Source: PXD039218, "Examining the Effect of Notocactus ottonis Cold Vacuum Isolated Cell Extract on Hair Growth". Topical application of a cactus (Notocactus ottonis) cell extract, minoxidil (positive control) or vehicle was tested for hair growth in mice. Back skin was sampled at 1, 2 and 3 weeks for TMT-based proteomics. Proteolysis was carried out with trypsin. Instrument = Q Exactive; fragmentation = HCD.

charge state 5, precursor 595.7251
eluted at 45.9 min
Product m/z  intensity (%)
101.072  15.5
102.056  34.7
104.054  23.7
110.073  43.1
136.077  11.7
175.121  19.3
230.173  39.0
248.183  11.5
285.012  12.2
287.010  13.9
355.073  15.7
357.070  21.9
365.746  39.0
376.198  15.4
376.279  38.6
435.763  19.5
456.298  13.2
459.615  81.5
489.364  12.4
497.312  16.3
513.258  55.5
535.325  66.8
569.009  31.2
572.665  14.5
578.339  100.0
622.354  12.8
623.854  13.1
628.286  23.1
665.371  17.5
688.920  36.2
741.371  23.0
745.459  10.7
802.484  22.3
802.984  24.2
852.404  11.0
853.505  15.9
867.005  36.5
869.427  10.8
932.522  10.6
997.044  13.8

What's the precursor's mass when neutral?
The expression (m/z − 1.00728) × 5 evaluates to 2973.589 Da.

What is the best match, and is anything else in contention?
(tmt)-K(tmt)K(tmt)MEGDLNEMEIQLN(deam)HSNR, probability 99%

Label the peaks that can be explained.
578.34  b9(3+)
459.62  b6(3+)
535.33  b8(3+)
513.26  y4
110.07  imm(H)
230.17  cleaved tag
867.01  b9(2+)
688.92  b6(2+)
102.06  imm(E)
802.98  b8(2+) M+1
104.05  imm(M)
628.29  y5
741.37  y6
802.48  b8(2+)
175.12  y1
497.31  b7(3+)
101.07  imm(Q)
376.20  y3
997.04  b11(2+)
852.40  y7-NH3
869.43  y7
745.46  b7(2+)
932.52  b10(2+)

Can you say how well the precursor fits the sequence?
The calculated value is m/z 595.7197, and the resulting error is +9.1 ppm.

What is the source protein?
Myosin-2 (Myh2, G3UW82, Mus musculus), residues 1623 to 1641 (not unique: other genes encoding it, 1).

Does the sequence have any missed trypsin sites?
Missed cleavage count: 2; located after K1 and K2.

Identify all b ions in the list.
b6, b7, b8, b9, b10 and b11.